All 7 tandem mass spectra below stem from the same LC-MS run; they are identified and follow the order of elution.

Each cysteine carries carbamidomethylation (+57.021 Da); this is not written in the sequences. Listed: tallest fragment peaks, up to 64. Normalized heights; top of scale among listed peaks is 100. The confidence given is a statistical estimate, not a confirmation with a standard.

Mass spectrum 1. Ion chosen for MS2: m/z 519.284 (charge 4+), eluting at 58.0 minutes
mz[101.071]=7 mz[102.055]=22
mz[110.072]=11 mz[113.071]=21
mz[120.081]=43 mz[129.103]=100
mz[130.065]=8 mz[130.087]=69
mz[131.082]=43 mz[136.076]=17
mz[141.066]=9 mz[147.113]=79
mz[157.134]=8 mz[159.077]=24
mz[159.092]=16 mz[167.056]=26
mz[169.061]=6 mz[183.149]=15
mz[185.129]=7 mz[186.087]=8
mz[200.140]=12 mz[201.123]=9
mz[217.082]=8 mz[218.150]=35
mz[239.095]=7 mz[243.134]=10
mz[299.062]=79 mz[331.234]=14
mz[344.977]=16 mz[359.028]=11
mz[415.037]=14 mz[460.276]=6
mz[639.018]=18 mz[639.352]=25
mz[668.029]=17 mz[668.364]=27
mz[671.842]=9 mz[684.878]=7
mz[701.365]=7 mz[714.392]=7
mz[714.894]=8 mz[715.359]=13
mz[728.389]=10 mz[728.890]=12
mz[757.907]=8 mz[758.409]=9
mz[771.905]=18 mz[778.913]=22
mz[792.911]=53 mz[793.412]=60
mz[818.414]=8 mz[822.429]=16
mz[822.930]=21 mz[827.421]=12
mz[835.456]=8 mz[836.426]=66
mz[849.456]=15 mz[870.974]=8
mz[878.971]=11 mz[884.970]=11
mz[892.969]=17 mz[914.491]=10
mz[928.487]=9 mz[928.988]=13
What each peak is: 101.071 [Imm-Q], 102.055 [Imm-E], 129.103 [y_1-H2O], 130.087 [y_1-NH3], 131.082 [a_2], 141.066 [b_2-H2O], 147.113 [y_1], 159.077 [b_2], 159.092 [Imm-W], 200.140 [y_2-H2O], 201.123 [y_2-NH3], 218.150 [y_2], 331.234 [y_3], 460.276 [y_4], 639.018 [y_16+++], 639.352 [y_16+++ isotope], 668.029 [y_17+++], 668.364 [y_17+++ isotope], 715.359 [b_12++], 928.487 [b_16++], 928.988 [b_16++ isotope]
Candidates:
* ASSEVERQRWVTALELAK as its M+1 isotope (confidence 90%)
Theoretical neutral mass: 2072.1015 Da; Measured neutral mass: 2073.107 Da (M+1 peak)

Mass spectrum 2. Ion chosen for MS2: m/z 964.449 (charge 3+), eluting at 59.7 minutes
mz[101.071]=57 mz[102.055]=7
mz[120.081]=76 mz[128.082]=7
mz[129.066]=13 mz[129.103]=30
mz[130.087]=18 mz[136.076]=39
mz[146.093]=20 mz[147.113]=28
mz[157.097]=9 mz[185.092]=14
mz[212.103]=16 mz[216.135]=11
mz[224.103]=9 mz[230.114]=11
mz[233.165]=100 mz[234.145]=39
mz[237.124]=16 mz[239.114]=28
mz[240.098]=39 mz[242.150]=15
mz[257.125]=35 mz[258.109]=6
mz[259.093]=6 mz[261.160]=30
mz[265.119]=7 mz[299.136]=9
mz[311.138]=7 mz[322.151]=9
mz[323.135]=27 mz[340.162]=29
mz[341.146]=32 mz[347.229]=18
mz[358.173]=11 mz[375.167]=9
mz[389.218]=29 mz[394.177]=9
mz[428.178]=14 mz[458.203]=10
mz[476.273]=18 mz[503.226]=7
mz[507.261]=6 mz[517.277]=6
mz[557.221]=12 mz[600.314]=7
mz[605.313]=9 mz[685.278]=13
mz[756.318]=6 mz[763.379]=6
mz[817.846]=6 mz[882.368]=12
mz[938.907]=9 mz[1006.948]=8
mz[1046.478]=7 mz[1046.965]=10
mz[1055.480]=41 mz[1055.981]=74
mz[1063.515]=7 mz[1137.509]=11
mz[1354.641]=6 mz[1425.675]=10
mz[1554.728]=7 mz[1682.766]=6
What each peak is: 101.071 [Imm-Q], 102.055 [Imm-E], 120.081 [Imm-F], 129.103 [y_1-H2O], 130.087 [y_1-NH3], 136.076 [Imm-Y], 147.113 [y_1], 157.097 [internal PS-CO], 185.092 [internal PS], 212.103 [internal QT-H2O], 216.135 [y_2-H2O], 230.114 [internal QT], 233.165 [a_2], 234.145 [y_2], 237.124 [internal TY-CO], 240.098 [internal EQ-H2O], 242.150 [internal IQ], 257.125 [internal QQ], 258.109 [internal EQ], 259.093 [internal EE], 261.160 [b_2], 265.119 [internal TY], 299.136 [internal PSGG], 340.162 [internal QQT-H2O], 347.229 [y_3], 358.173 [internal QQT], 389.218 [b_3], 428.178 [internal PSGGE], 476.273 [y_4], 517.277 [b_4], 557.221 [internal PSGGEE], 600.314 [b_5-H2O], 605.313 [y_5], 763.379 [b_6-H2O], 1006.948 [y_18++], 1046.965 [y_19-NH3++], 1055.480 [y_19++], 1055.981 [y_19++ isotope], 1063.515 [y_9], 1354.641 [y_11], 1425.675 [y_12], 1682.766 [y_14]
Candidates:
* FIQQTYPSGGEEQAQYCRAAEELSK as its M+1 isotope (confidence 98%)
Theoretical neutral mass: 2889.3239 Da; Measured neutral mass: 2890.325 Da (M+1 peak)

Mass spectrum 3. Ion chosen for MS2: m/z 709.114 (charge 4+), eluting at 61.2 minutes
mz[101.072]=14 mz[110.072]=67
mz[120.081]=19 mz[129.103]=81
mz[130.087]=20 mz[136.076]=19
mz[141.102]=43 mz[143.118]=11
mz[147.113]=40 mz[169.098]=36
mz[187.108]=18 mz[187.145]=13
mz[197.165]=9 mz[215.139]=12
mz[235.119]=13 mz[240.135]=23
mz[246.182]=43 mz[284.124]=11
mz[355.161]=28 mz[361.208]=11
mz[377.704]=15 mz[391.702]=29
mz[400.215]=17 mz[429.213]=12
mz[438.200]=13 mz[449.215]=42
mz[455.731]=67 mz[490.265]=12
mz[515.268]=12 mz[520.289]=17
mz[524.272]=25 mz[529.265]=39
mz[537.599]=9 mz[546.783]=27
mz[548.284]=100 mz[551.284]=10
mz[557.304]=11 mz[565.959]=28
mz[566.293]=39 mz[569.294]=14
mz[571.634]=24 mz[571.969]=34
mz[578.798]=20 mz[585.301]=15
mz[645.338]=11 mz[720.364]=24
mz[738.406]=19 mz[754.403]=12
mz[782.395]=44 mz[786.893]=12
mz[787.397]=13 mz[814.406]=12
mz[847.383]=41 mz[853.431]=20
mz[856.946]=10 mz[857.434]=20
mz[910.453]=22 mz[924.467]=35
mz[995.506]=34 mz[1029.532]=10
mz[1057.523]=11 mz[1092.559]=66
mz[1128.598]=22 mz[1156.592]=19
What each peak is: 101.072 [Imm-Q], 110.072 [Imm-H], 120.081 [Imm-F], 129.103 [y_1-H2O], 130.087 [y_1-NH3], 136.076 [Imm-Y], 141.102 [internal PA-CO], 147.113 [y_1], 169.098 [internal PA], 187.145 [internal TL-CO], 215.139 [internal TL], 235.119 [internal PH], 240.135 [internal PAA], 246.182 [y_2], 355.161 [internal PAAD], 361.208 [y_3], 391.702 [b_6++], 449.215 [b_3], 455.731 [b_7++], 490.265 [internal FVKD], 520.289 [a_4], 524.272 [y_4], 529.265 [b_8++], 546.783 [y_10++], 548.284 [b_4], 569.294 [internal PAADTL], 578.798 [b_9++], 645.338 [b_5], 720.364 [b_12-NH3++], 738.406 [y_6], 754.403 [a_6], 782.395 [b_6], 814.406 [b_14++], 853.431 [y_7], 910.453 [b_7], 924.467 [y_8], 995.506 [y_9], 1029.532 [a_8], 1057.523 [b_8], 1092.559 [y_10], 1128.598 [a_9], 1156.592 [b_9]
Candidates:
* RYEVPHQFVKDGNGIPAADTLYDVK as its M+1 isotope (confidence 98%)
Theoretical neutral mass: 2831.4242 Da; Measured neutral mass: 2832.427 Da (M+1 peak)

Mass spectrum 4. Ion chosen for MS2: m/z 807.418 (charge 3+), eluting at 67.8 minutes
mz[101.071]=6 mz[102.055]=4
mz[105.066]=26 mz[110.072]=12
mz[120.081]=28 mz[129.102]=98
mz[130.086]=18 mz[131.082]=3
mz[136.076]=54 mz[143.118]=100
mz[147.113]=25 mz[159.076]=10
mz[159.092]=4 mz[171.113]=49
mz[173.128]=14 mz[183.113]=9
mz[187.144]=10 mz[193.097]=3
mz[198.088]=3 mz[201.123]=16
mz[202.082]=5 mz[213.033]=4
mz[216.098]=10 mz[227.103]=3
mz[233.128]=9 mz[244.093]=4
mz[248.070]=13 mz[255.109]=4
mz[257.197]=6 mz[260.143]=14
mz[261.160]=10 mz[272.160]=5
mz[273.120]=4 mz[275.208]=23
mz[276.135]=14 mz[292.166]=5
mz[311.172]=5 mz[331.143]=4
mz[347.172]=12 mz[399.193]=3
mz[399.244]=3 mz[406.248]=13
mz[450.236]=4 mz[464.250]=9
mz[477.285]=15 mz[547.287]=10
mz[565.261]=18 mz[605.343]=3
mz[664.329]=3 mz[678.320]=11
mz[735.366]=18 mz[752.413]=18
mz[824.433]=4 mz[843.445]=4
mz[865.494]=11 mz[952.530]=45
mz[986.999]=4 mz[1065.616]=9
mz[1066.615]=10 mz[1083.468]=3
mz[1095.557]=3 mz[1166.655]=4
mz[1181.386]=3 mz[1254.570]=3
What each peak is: 101.071 [Imm-Q], 120.081 [Imm-F], 129.102 [y_1-H2O], 130.086 [y_1-NH3], 131.082 [internal TG-CO], 136.076 [Imm-Y], 143.118 [a_2], 147.113 [y_1], 159.076 [internal TG], 171.113 [b_2], 173.128 [internal VT-CO], 183.113 [internal VT-H2O], 198.088 [internal NT-H2O], 201.123 [internal VT], 216.098 [internal NT], 255.109 [internal GNT-H2O], 257.197 [y_2-H2O], 260.143 [internal MK], 261.160 [internal LF], 272.160 [b_3], 273.120 [internal GNT], 275.208 [y_2], 276.135 [internal FQ], 292.166 [internal YK], 311.172 [b_4-H2O], 331.143 [internal QAM], 347.172 [internal FQA], 406.248 [y_3], 450.236 [internal TGYK], 477.285 [y_4], 605.343 [y_5], 735.366 [b_7], 752.413 [y_6], 865.494 [y_7], 952.530 [y_8], 1065.616 [y_9], 1066.615 [y_9 isotope], 1166.655 [y_10]
Candidates:
* AVTGYKDPYSGNTISLFQAMKK as its M+1 isotope (confidence 90%)
* AVTGYKDPYSGN(deam)TISLFQAMKK (confidence 10%)
A deamidated peptide is hard to tell from a heavier isotope of the unmodified one.
Theoretical neutral mass: 2418.2253 Da; Measured neutral mass: 2419.232 Da (M+1 peak)

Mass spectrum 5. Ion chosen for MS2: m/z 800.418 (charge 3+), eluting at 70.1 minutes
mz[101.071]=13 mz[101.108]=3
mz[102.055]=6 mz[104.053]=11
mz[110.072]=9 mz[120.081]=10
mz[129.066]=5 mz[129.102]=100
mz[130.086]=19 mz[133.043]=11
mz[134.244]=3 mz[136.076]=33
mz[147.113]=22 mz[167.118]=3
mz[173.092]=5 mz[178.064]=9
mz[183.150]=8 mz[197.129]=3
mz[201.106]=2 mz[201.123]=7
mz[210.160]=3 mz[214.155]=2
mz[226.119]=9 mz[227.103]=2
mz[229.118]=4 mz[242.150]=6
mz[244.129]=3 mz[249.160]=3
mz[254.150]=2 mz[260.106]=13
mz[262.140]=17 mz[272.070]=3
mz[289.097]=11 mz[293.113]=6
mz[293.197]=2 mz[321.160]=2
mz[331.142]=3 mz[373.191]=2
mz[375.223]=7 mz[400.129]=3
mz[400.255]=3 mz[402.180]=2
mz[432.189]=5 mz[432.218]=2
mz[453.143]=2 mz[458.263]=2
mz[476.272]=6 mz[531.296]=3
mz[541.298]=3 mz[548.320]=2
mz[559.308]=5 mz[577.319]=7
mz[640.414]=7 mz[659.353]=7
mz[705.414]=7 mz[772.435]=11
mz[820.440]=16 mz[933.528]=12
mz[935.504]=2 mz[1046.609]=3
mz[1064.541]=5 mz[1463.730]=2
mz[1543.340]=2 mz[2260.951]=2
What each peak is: 101.071 [Imm-Q], 101.108 [a_1], 102.055 [Imm-E], 104.053 [Imm-M], 129.102 [y_1-H2O], 130.086 [y_1-NH3], 133.043 [Imm-C(cam)], 136.076 [Imm-Y], 147.113 [y_1], 173.092 [internal TA], 201.123 [internal VT], 210.160 [b_2-H2O], 214.155 [internal QL-CO], 229.118 [internal ID], 242.150 [internal QL], 244.129 [y_2-H2O], 260.106 [internal MQ], 262.140 [y_2], 289.097 [internal CQ], 293.113 [internal YE], 331.142 [internal AMQ], 373.191 [internal MQL], 375.223 [y_3], 400.255 [b_4], 402.180 [internal CQL], 432.189 [internal TAMQ], 453.143 [internal YEC], 458.263 [y_4-H2O], 476.272 [y_4], 531.296 [b_5], 559.308 [y_5-H2O], 577.319 [y_5], 659.353 [b_6], 705.414 [y_6], 772.435 [b_7], 820.440 [y_7], 933.528 [y_8], 935.504 [b_8], 1046.609 [y_9], 1064.541 [b_9], 1463.730 [y_12]
Candidates:
* KVTAMQLYECQLIDKTTLDK as its M+1 isotope (confidence 99%)
Theoretical neutral mass: 2397.2284 Da; Measured neutral mass: 2398.232 Da (M+1 peak)

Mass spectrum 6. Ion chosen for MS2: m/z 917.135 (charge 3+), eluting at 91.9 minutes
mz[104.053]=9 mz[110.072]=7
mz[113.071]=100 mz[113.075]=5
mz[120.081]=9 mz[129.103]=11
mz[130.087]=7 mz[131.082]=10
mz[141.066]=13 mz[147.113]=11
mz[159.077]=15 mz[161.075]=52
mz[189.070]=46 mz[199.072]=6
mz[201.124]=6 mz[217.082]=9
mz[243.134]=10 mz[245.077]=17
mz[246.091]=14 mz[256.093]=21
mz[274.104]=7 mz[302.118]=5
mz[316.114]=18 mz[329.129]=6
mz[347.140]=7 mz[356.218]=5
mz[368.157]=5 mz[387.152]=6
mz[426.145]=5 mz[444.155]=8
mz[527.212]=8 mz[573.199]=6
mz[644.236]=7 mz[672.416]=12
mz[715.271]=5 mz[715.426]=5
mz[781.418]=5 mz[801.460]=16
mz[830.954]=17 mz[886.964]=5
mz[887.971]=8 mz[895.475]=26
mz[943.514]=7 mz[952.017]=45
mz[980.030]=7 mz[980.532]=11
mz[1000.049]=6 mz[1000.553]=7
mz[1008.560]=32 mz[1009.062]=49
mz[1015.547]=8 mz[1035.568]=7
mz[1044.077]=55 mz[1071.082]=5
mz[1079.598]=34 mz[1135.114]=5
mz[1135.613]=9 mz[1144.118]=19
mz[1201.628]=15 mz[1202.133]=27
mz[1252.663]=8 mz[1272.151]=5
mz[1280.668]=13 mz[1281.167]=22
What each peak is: 104.053 [Imm-M], 129.103 [y_1-H2O], 130.087 [y_1-NH3], 131.082 [internal GT-CO], 141.066 [internal GT-H2O], 147.113 [y_1], 159.077 [internal GT], 161.075 [a_2], 189.070 [b_2], 199.072 [internal TD-H2O], 201.124 [internal LS], 217.082 [internal TD], 243.134 [internal IE], 245.077 [internal DE], 246.091 [b_3], 256.093 [internal GTD-H2O], 274.104 [internal GTD], 316.114 [internal DEA], 329.129 [b_4-H2O], 347.140 [b_4], 356.218 [internal IIE], 387.152 [internal DEAA], 444.155 [b_5-H2O], 573.199 [b_6-H2O], 644.236 [b_7-H2O], 672.416 [y_5], 715.271 [b_8-H2O], 781.418 [y_13++], 801.460 [y_6], 830.954 [y_14++], 886.964 [y_15-NH3++], 895.475 [y_15++], 952.017 [y_16++], 1000.049 [y_17-NH3++], 1000.553 [y_17-NH3++ isotope], 1008.560 [y_17++], 1009.062 [y_17++ isotope], 1035.568 [y_18-NH3++], 1044.077 [y_18++], 1071.082 [y_19-NH3++], 1079.598 [y_19++], 1135.114 [y_20-H2O++], 1135.613 [y_20-NH3++], 1144.118 [y_20++], 1201.628 [y_21++], 1202.133 [y_21++ isotope], 1272.151 [y_23-NH3++], 1280.668 [y_23++], 1281.167 [y_23++ isotope]
Candidates:
* GMGTDEAAIIEVLSSRTSEERQQIK as its M+1 isotope (confidence 99%)
Theoretical neutral mass: 2747.3760 Da; Measured neutral mass: 2748.383 Da (M+1 peak)

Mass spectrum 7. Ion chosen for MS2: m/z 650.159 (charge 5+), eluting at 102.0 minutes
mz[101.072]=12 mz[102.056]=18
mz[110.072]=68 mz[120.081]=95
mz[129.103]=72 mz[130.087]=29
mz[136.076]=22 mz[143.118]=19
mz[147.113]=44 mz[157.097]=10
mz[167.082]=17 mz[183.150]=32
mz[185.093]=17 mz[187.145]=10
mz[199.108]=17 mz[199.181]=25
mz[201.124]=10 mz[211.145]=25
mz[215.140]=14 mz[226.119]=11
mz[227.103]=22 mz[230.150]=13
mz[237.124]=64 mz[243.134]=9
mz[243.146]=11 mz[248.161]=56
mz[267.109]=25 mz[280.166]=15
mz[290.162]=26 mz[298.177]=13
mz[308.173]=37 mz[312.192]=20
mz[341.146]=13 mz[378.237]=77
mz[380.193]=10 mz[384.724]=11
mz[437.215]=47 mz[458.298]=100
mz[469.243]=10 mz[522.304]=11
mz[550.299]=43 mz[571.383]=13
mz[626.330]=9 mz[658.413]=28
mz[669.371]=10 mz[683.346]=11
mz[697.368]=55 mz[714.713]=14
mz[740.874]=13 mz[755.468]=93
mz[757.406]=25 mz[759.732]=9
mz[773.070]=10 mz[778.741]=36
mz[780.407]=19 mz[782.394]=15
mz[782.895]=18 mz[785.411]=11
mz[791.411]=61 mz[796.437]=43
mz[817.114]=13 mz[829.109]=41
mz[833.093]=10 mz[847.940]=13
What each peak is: 101.072 [Imm-Q], 102.056 [Imm-E], 110.072 [Imm-H], 120.081 [Imm-F], 129.103 [y_1-H2O], 130.087 [y_1-NH3], 143.118 [a_2], 147.113 [y_1], 157.097 [internal PS-CO], 167.082 [internal PS-H2O], 183.150 [internal LP-CO], 185.093 [internal PS], 187.145 [internal TL-CO], 199.108 [internal PE-CO], 201.124 [internal SL], 211.145 [internal LP], 215.140 [internal TL], 227.103 [internal PE], 230.150 [y_2-H2O], 243.134 [internal EL], 243.146 [internal NK], 248.161 [y_2], 267.109 [internal HE], 280.166 [internal LPS-H2O], 290.162 [b_3-H2O], 298.177 [internal LPS], 308.173 [b_3], 312.192 [internal TLP], 341.146 [internal PEN], 378.237 [y_7++], 380.193 [internal IHE], 437.215 [b_4], 458.298 [y_4], 469.243 [internal PENK], 522.304 [a_5], 550.299 [b_5], 571.383 [y_5], 658.413 [y_6], 669.371 [a_6], 697.368 [b_6], 755.468 [y_7], 796.437 [b_7], 817.114 [y_22+++]
Candidates:
* GIHELFVPENKVDQIRAEAETLPSLPITK as its M+2 isotope (confidence 90%)
Theoretical neutral mass: 3243.7503 Da; Measured neutral mass: 3245.759 Da (M+2 peak)

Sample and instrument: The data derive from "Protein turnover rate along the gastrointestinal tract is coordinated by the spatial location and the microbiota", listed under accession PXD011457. The biological source of the sample is Mus musculus. Sample conditions: fraction: SAX fraction pH 3. Digestion of the proteins employed trypsin. Acquired with HCD fragmentation.